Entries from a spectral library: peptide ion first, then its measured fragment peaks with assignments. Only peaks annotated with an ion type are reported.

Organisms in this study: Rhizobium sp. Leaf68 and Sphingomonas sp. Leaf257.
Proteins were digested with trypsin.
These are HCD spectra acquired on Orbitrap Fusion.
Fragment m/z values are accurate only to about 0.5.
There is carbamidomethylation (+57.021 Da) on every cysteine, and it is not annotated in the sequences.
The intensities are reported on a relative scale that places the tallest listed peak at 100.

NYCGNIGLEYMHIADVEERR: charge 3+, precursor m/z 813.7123
859.63 (100) <y14^2>
1081.73 (58) <y18^2>
250.12 (53) <a2>
1001.67 (53) <y17^2>
916.21 (21) <y15^2>
136.06 (20) <immonium Y>
438.05 (17) <b3>
774.56 (14) <y12^2 or b13-18^2>
688.38 (13) <y5>
973.09 (13) <y16^2>
831.16 (13) <y13^2>
331.17 (11) <y2>
278.10 (10) <b2>
175.12 (10) <y1>
709.79 (9) <y11^2>
313.16 (7) <y2-18>
344.76 (5) <y5^2>
Certainty: 99%